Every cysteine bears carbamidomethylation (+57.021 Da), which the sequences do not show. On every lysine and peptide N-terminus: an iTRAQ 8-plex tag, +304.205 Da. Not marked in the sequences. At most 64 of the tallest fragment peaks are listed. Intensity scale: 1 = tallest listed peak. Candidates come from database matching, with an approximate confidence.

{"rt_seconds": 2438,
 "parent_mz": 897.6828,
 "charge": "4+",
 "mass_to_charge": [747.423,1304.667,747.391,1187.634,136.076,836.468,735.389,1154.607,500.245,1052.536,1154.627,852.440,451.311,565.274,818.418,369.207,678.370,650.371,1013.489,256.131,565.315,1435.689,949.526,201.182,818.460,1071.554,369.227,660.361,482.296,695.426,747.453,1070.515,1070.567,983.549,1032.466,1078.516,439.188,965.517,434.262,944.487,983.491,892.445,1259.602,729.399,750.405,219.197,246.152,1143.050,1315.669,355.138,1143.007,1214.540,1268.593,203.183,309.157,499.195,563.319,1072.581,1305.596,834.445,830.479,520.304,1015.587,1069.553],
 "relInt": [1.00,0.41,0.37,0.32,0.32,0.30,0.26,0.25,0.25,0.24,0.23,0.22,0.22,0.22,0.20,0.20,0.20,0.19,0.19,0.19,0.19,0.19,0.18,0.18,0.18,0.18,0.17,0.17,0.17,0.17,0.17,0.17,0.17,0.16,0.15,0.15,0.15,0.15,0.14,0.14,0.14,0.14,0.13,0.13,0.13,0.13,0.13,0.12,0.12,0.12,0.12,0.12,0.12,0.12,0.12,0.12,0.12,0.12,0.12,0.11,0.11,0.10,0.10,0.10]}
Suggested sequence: EMIGTFSPQTEPYTHEMPEETTPSGIFAR [0.90]
PTMs: only the fixed ones
Calculated mass: 3586.6903 Da
Explained intensity: 37%
Bond coverage: 11 of 28
Residues the ladder does not order: M2-I3, G4-T5, P8-E16, P18-E20, S24-F27, A28-R29
What each peak is: Y immonium 136.08, y2 246.15, b1 434.26, y6 650.37, b3-H2O 660.36, b3 678.37, y7-H2O 729.40, y7 747.42, b5-H2O 818.46, y8-H2O 830.48, b5 836.47, y9 949.53, b6-H2O 965.52, b6 983.55, b7-H2O 1052.54, b7 1070.57, y22^2 1259.60, y12 1304.67, y13 1435.69

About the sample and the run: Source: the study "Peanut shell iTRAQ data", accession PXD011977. The sample was sourced from Arachis hypogaea. Sample details: run type: fraction series; material: shell; extract: high-pH reversed-phase peptide fraction; itraq channels: mixed treatment conditions. The proteins had been digested by trypsin. Data acquired on TripleTOF 5600.